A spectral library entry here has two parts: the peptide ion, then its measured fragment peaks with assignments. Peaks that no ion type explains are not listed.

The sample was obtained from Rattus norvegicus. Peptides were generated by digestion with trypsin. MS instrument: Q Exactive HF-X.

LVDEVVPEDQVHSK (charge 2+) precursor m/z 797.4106
213.1600=168 b2
229.1200=52 internal EV
328.1900=209 b3
353.1900=70 y3-H2O
371.2000=219 y3
457.2300=434 b4
470.1900=58 internal PEDQ
528.3000=100 a5
556.3000=212 b5
569.2600=94 internal PEDQV
598.3300=75 y5
713.3600=59 y6
921.4400=85 y8-H2O
939.4500=1000 y8
1038.5300=276 y9
1137.5800=64 y10
1381.6600=94 y12
Estimated probability: 99%

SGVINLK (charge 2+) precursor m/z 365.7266
213.1600=65 internal VI
216.1300=32 a3
226.1200=65 b3-H2O
244.1300=120 b3
260.2000=426 y2
270.1800=73 internal GVI
293.7000=24 y5 2+
327.2000=240 internal VIN
329.2200=36 a4
339.2000=75 b4-H2O
341.2200=123 internal INL
357.2100=246 b4
374.2400=574 y3
470.3000=74 y4-NH3
487.3200=1000 y4
586.3900=299 y5
643.4100=365 y6
Estimated probability: 98%

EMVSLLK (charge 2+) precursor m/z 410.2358
243.0800=104 b2-H2O
260.2000=596 y2
261.0900=56 b2
282.1800=343 internal VSL-H2O
300.1900=150 internal VSL
332.1600=91 a3
373.2800=188 y3
429.1800=48 b4-H2O
460.3100=1000 y4
559.3800=574 y5
690.4300=41 y6
Estimated probability: 99%

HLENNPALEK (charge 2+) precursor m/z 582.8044
251.1500=906 b2
258.1400=474 y2-H2O
276.1600=281 y2
282.1800=91 internal PAL
304.6400=100 b5 2+
353.1700=322 b6 2+
362.1800=206 b3-H2O
380.2000=75 b3
388.6900=81 b7 2+
389.2400=214 y3
494.2400=96 b4
557.3300=385 y5
591.2500=100 b5-NH3
608.2800=1000 b5
748.3700=72 a7
759.3400=95 b7-NH3
776.3700=441 b7
785.4200=122 y7
861.4600=100 a8
889.4500=163 b8
896.4500=75 y8-H2O
914.4500=482 y8
1027.5400=325 y9
Estimated probability: 99%

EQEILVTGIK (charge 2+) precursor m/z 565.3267
240.1000=1000 b2-H2O
241.0800=229 b2-NH3
317.2200=297 y3
369.1400=617 b3-H2O
418.2700=749 y4
517.3300=493 y5
630.4200=875 y6
743.5100=400 y7
872.5400=400 y8
Estimated probability: 99%